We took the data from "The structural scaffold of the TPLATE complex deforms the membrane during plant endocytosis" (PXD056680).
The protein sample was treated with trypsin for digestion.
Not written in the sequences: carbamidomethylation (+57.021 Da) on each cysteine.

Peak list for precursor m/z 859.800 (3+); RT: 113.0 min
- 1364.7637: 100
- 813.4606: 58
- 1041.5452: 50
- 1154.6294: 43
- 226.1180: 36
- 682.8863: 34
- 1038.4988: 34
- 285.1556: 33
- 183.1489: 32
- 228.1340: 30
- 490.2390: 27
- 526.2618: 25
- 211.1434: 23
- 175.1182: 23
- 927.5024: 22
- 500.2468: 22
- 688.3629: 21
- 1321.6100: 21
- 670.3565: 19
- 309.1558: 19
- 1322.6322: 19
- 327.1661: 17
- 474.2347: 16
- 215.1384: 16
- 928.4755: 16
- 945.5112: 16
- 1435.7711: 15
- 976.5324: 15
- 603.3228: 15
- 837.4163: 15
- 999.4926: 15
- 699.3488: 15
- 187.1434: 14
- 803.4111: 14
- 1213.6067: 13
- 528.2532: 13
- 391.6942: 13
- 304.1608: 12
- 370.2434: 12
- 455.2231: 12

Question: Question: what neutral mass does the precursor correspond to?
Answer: Subtract 1.00728 from the m/z and multiply the result by 3: 2576.378 Da.

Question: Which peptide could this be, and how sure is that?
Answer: ITPQTFPQTQAPIINNPLLWER [secure, 99%]

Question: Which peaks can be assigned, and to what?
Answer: 1364.7637 y11; 813.4606 y6; 1041.5452 y8; 1154.6294 y9; 226.1180 int. PQ; 682.8863 y11++; 183.1489 int. PI-CO; 228.1340 int. IN; 490.2390 y3; 526.2618 int. PQTQA; 211.1434 int. PI; 175.1182 y1; 927.5024 y7; 688.3629 b6; 670.3565 b6-H2O; 309.1558 int. TPQ-H2O; 327.1661 int. TPQ; 474.2347 int. PQTF; 215.1384 b2; 945.5112 y16++; 603.3228 y4; 699.3488 int. PQTFPQ; 187.1434 a2; 1213.6067 b11; 304.1608 y2; 455.2231 int. PQTQ